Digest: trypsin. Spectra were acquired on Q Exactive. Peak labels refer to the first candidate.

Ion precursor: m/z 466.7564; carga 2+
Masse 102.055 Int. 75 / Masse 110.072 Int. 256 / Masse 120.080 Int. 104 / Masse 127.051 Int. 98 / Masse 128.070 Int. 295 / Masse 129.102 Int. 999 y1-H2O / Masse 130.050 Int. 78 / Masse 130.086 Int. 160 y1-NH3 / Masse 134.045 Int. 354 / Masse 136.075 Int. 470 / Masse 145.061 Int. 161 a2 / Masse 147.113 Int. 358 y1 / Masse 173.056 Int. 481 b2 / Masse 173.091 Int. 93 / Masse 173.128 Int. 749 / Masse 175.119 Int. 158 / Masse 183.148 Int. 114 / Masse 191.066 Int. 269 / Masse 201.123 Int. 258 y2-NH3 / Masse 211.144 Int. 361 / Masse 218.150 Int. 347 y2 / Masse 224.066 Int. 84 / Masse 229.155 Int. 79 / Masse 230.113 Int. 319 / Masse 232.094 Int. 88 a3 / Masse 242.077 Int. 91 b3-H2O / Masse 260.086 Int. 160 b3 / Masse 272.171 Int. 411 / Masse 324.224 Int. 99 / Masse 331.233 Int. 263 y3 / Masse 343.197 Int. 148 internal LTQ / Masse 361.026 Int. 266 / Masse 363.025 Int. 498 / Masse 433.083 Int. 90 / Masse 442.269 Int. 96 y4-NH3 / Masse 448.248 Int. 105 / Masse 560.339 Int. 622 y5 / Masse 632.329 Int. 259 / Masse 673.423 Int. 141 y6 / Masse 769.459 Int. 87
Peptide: DGSLTQLAK
Conf.: almost certain, 99%
Other candidates: n/a
Modified residues: none
Precursor mass error: +0.8 ppm
Explained intensity: 43%
Bonds covered: 6 of 8
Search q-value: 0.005
From protein: 6-phosphogluconolactonase (AFUA_2G05240, Q4WHI9)
Residues: 90-98
Neutral mass: 931.498 Da